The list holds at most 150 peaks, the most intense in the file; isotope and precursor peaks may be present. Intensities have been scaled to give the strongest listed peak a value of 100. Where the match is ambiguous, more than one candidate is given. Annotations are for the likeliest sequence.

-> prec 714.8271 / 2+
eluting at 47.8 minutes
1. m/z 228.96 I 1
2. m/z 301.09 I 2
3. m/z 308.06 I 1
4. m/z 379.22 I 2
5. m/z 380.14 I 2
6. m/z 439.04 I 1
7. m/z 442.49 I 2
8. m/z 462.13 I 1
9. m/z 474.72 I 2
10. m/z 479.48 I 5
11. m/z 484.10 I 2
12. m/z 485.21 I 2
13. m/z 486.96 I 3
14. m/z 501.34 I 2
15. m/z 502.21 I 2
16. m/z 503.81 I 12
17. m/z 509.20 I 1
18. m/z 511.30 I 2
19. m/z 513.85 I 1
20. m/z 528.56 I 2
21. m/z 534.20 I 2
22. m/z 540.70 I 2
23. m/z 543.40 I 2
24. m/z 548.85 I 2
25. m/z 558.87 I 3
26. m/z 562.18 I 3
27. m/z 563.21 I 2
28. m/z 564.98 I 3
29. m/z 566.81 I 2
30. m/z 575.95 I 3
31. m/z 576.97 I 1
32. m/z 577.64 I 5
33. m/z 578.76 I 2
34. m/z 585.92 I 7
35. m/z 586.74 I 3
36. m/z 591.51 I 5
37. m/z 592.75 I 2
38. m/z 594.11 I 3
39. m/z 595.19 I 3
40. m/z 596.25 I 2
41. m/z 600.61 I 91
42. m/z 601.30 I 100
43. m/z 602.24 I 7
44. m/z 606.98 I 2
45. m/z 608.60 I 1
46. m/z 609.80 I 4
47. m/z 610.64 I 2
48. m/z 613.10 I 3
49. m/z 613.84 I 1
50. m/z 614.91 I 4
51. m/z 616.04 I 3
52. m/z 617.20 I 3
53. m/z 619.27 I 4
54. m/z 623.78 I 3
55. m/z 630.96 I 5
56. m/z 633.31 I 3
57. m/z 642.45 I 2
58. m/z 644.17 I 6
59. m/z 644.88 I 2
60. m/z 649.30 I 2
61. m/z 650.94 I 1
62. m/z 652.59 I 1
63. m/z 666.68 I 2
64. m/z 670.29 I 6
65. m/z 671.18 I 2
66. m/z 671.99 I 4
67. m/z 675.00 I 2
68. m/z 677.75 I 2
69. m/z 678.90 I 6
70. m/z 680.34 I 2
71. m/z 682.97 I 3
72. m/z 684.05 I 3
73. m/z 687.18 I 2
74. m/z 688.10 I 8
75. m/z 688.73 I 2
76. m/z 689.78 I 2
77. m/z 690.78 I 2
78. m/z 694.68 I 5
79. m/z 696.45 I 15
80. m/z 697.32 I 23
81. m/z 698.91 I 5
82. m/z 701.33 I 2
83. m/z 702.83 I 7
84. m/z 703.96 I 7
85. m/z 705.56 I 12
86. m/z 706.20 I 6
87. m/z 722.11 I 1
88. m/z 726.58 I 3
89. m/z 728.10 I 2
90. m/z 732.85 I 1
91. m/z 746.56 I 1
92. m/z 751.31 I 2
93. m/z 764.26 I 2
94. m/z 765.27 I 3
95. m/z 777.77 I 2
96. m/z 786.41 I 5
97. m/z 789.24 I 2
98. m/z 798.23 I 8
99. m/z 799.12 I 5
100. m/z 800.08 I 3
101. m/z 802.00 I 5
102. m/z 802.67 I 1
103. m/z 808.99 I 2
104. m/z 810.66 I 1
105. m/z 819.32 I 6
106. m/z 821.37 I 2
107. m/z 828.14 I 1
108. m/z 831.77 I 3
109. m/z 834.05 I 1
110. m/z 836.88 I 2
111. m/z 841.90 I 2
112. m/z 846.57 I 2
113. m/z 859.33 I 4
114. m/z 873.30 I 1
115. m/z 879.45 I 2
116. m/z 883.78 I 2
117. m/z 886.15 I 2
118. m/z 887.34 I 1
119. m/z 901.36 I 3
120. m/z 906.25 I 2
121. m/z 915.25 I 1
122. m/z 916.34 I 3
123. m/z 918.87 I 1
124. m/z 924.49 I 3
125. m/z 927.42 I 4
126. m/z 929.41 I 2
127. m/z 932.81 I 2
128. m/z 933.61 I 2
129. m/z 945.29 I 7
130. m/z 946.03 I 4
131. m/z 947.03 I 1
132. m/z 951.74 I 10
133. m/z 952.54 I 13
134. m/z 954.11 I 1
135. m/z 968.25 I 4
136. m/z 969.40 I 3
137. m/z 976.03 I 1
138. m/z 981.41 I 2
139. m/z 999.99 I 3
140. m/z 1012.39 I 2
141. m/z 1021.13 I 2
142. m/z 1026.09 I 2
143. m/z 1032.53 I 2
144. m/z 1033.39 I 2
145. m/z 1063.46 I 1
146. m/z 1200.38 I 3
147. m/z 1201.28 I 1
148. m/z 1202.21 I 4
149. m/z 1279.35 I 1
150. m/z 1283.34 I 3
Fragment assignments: b5+ (484.10), y5+ (594.11), y11++ (600.61), b7-H2O+ (670.29), b7-H2O+ 13C (671.18), b7+ (688.10), precursor-H2O++ (705.56), y7+ (798.23), y7+ 13C (799.12), y8+ (945.29), b10-H2O+ (1033.39), y11+ (1200.38), y11+ 13C (1201.28)
Best match: EVPASFGFDTAC[Carbamidomethyl]K [confident]
Mods: carbamidomethylation on C12; Theoretical neutral mass: 1427.6391 Da; Mass error: +0.4 ppm; Intensity explained: 23%; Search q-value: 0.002; Neutral mass: 1427.640 Da

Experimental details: Proteolysis: trypsin. Fragmentation mode: CID. The fragment scans are low resolution (about ±0.5 m/z).